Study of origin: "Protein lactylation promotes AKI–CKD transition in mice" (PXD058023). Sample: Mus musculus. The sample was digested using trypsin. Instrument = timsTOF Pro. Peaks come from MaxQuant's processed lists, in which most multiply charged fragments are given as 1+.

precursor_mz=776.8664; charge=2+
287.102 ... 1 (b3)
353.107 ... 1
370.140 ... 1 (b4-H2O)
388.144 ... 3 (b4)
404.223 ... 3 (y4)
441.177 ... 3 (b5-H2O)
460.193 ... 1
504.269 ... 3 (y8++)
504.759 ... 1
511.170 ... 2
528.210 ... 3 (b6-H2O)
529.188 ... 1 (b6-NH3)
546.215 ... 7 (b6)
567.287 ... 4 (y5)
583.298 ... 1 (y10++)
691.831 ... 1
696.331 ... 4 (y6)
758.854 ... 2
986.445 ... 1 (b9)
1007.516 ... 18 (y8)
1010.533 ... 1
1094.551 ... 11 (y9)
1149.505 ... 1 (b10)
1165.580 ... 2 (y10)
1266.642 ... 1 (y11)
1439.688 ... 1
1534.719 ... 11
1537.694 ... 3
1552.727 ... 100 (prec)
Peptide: NGDTASPK(hib)EYTAGR - 85%
Mods: hydroxyisobutyrylation on K8
Theoretical neutral mass: 1551.7165 Da
Precursor error: +1.1 ppm
Intensity explained: 88%
Bonds covered: 7 of 13
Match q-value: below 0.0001
Protein: Protein disulfide-isomerase (P4hb, P09103)
Location: 109-122
Organism: Mus musculus
Neutral mass: 1551.718 Da